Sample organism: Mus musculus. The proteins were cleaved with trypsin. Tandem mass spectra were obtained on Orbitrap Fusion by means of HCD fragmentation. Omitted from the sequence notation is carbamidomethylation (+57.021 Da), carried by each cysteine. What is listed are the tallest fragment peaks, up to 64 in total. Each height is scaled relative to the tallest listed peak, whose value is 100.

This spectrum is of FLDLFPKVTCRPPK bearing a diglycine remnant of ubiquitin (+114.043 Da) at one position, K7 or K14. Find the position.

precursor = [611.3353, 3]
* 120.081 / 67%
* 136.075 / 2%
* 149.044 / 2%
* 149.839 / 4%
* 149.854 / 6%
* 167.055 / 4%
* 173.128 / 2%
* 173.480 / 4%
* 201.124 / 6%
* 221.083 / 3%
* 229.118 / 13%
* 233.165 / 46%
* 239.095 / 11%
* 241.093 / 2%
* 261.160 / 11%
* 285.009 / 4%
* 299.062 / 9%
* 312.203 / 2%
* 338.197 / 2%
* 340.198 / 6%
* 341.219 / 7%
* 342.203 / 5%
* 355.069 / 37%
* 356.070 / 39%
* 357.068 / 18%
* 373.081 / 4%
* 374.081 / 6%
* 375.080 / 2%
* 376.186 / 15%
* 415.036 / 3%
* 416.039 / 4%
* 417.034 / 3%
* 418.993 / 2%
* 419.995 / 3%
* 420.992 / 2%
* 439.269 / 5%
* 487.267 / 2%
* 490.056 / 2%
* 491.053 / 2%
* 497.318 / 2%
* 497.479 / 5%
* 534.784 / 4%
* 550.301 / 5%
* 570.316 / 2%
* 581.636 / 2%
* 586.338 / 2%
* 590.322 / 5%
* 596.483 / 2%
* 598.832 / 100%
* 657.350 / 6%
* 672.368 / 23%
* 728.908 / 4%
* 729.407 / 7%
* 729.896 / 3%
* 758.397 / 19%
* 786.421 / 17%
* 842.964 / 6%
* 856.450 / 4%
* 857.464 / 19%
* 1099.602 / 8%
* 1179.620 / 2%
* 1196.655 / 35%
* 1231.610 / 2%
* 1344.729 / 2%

The site that agrees with y3 at 341.219, y6 at 758.397 and y7 at 857.464 is K7 and not K14. The site is K7, and the peptide is written FLDLFPK[GG]VTCRPPK.

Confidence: 99%
What each peak is:
* 341.219 = y3
* 497.318 = y4
* 657.350 = y5
* 758.397 = y6
* 857.464 = y7
* 1099.602 = y8
* 550.301 = y8^2+
* 1196.655 = y9
* 598.832 = y9^2+
* 672.368 = y10^2+
* 728.908 = y11^2+
* 786.421 = y12^2+
* 842.964 = y13^2+
* 261.160 = b2
* 376.186 = b3
* 1179.620 = y9-NH3
* 590.322 = y9-NH3^2+
* 233.165 = a2
* 173.128 = int. VT-CO
* 201.124 = int. VT
* 229.118 = int. LD
* 312.203 = int. PK[GG]-CO
* 340.198 = int. PK[GG]
* 342.203 = int. LDL
* 439.269 = int. PK[GG]V
* 487.267 = int. FPK[GG]
* 586.338 = int. FPK[GG]V
* 856.450 = int. PK[GG]VTCR
* 120.081 = imm F